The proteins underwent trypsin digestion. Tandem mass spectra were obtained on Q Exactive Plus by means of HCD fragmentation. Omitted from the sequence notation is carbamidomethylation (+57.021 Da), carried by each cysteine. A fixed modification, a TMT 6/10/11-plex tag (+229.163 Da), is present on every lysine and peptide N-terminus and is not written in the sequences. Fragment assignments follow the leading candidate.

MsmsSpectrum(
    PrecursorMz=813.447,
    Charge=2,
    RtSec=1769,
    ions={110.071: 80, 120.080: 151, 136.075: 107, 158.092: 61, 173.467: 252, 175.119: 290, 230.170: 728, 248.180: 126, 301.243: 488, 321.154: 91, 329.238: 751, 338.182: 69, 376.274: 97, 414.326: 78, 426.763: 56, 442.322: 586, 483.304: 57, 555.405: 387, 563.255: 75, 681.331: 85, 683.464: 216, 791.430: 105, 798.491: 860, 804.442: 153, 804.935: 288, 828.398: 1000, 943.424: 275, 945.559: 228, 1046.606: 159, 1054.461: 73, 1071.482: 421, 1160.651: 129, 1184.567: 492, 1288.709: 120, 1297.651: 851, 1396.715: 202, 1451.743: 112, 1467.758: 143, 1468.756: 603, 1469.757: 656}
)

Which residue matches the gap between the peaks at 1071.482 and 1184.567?
The step is 113.085; leucine or isoleucine (L/I) has residue mass 113.084 and matches it.

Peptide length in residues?
Residue count: 11.

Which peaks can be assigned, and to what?
828.398 is y6 | 798.491 is b5 | 1297.651 is y10 | 329.238 is b1 | 230.170 is cleaved tag | 442.322 is b2 | 1184.567 is y9 | 301.243 is a1 | 1071.482 is y8 | 555.405 is b3 | 175.119 is y1 | 804.935 is p-NH3++ | 943.424 is y7 | 945.559 is b6 | 683.464 is b4 | 1046.606 is b7 | 804.442 is p-H2O++ | 120.080 is Imm-F | 1160.651 is b8 | 1288.709 is b9 | 136.075 is Imm-Y | 321.154 is y2-NH3 | 681.331 is y5 | 414.326 is a2 | 563.255 is y4-NH3 | 1054.461 is y8-NH3 | 338.182 is y2 | 158.092 is y1-NH3

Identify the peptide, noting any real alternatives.
VLLQDFTNQYR (near certain, 99%)

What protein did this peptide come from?
Putative mRNA transport regulator (Mtr10) protein (CTHT_0038270, G0S8J1, Chaetomium thermophilum), residues 922 to 932.

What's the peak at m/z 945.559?
The ion b6 gives the peak at m/z 945.559; it corresponds to the first 6 residues (VLLQDF), charge 1+.

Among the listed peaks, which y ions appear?
y1, y2, y5, y6, y7, y8, y9 and y10.